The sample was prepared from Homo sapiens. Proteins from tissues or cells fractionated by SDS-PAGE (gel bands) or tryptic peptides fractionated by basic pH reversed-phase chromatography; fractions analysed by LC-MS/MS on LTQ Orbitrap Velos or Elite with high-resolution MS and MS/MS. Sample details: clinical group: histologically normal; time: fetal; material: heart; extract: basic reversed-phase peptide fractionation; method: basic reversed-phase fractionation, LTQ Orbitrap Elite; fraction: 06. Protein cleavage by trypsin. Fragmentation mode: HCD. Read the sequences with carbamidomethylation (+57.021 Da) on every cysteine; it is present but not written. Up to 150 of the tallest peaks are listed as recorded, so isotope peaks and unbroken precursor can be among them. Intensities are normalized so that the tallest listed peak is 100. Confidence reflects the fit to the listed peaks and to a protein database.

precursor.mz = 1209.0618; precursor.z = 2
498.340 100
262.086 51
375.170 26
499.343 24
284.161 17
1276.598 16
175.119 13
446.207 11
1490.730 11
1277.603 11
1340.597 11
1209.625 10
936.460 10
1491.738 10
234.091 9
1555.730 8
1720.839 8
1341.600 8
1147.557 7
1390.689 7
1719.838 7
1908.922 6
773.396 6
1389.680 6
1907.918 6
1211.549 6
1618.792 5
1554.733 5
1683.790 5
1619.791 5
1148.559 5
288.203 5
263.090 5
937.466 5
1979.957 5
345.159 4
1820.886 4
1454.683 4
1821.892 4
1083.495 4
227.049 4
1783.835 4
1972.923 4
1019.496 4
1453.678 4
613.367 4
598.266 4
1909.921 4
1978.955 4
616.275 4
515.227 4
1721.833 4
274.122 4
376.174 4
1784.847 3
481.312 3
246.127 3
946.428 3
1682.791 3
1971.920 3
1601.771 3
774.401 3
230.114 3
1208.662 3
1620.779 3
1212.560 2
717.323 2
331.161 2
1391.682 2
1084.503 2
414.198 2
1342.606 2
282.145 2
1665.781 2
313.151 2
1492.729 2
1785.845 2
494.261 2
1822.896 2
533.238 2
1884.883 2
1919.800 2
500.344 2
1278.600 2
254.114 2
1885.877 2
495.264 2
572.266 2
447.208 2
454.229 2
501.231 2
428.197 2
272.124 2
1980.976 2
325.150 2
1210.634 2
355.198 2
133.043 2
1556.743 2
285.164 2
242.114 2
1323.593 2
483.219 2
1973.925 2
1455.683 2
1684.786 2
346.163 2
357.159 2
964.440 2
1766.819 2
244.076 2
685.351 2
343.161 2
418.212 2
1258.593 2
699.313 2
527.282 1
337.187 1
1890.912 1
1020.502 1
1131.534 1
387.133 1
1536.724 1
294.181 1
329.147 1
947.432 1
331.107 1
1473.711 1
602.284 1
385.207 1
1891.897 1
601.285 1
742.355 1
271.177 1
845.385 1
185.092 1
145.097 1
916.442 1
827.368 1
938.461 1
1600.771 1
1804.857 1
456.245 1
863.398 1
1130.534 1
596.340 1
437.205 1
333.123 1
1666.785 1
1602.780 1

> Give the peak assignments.
y1 +R 175.12; y2 +L 288.20; y4 +PL 498.34; y5 +D 613.37; y6 +C 773.40; y7 +Y 936.46; y8 +M[+15.9949] 1083.50; y9 +Q 1211.55; y10 +E 1340.60; y11 +I 1453.68; y12 +T 1554.73; y13 +Q 1682.79; y14 +T 1783.84; y15 +T 1884.88; y16 +S 1971.92; b2 +TC 262.09; b3 +I 375.17; b4 +A 446.21; b5 +S 533.24; b8 +TTQ 863.40; b9 +T 964.44; y2-NH3 271.18; y4-NH3 481.31; y5-NH3 596.34; y8-CH4SO 1019.50; y9-CH4SO 1147.56; y10-CH4SO 1276.60; y11-CH4SO 1389.68; y12-CH4SO 1490.73; y12-H2O 1536.72; y13-CH4SO 1618.79; y14-CH4SO 1719.84; y14-NH3 1766.82; y15-CH4SO 1820.89; y16-CH4SO 1907.92; y17-CH4SO 1978.96; b2-H2O 244.08; b3-H2O 357.16; b4-H2O 428.20; b5-H2O 515.23; b6-H2O 616.28; b7-H2O 717.32; b8-H2O 845.39; b9-H2O 946.43; a2 234.09; a4 418.21; int TQ 230.11; int CI-CO 246.13; int CI 274.12; int TTQ-H2O 313.15; int TTQ 331.16; int CIA 345.16; imm(C(cam)) 133.04; b2+i 263.09; int CIA+i 346.16; b3+i 376.17; b4+i 447.21; y4+i 499.34; y4+2i 500.34; y6+i 774.40; y7+i 937.47; y7+2i 938.46; b9-H2O+i 947.43; y8-CH4SO+i 1020.50; y8+i 1084.50; y9-CH4SO+i 1148.56; y9+i 1212.56; y10-CH4SO+i 1277.60; y10-CH4SO+2i 1278.60; y10+i 1341.60; y10+2i 1342.61; y11-CH4SO+i 1390.69; y11-CH4SO+2i 1391.68; y11+i 1454.68; y11+2i 1455.68; y12-CH4SO+i 1491.74; y12-CH4SO+2i 1492.73; y12+i 1555.73; y12+2i 1556.74; y13-CH4SO+i 1619.79; y13+i 1683.79; y13+2i 1684.79; y14-CH4SO+i 1720.84; y14-CH4SO+2i 1721.83; y14+i 1784.85; y14+2i 1785.85; y15-CH4SO+i 1821.89; y15-CH4SO+2i 1822.90; y15+i 1885.88; y16-CH4SO+i 1908.92; y16-CH4SO+2i 1909.92; y16+i 1972.92; y16+2i 1973.93; y17-CH4SO+i 1979.96; y17-CH4SO+2i 1980.98

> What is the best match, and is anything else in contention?
* TCIASTTQTIEQM[+15.9949]YCDPLLR [99%]

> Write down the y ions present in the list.
y1, y2, y4, y5, y6, y7, y8, y9, y10, y11, y12, y13, y14, y15 and y16.

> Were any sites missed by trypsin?
Zero missed sites.